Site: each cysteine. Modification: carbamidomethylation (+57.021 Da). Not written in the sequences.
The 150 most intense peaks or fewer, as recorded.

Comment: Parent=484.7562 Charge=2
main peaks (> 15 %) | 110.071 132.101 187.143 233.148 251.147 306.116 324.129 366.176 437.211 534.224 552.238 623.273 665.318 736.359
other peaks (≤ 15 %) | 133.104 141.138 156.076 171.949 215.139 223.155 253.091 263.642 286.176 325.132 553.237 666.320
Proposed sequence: ADHLDLATL
Certainty: very strong
Share of listed intensity explained: 89%
Bond coverage: 6 of 8
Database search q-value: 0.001
Protein's organism: Mus musculus
Neutral mass: 967.498 Da
Specificity: one end was not made by the enzyme
Residues the ladder does not order: A1-H3
Identified fragments: 110.07 is immonium H, 132.10 is y1, 133.10 is y1 isotope, 215.14 is y2-H2O, 223.16 is int(HL-CO), 233.15 is y2, 251.15 is int(HL), 253.09 is int(DH), 286.18 is y3-H2O, 306.12 is b3-H2O, 324.13 is b3, 325.13 is b3 isotope, 366.18 is int(DHL), 437.21 is b4, 534.22 is b5-H2O, 552.24 is b5, 553.24 is b5 isotope, 665.32 is b6, 666.32 is b6 isotope, 736.36 is b7

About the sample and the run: The material is from Mus musculus. The protease here was trypsin. MS instrument: Q Exactive HF | fragmentation: HCD.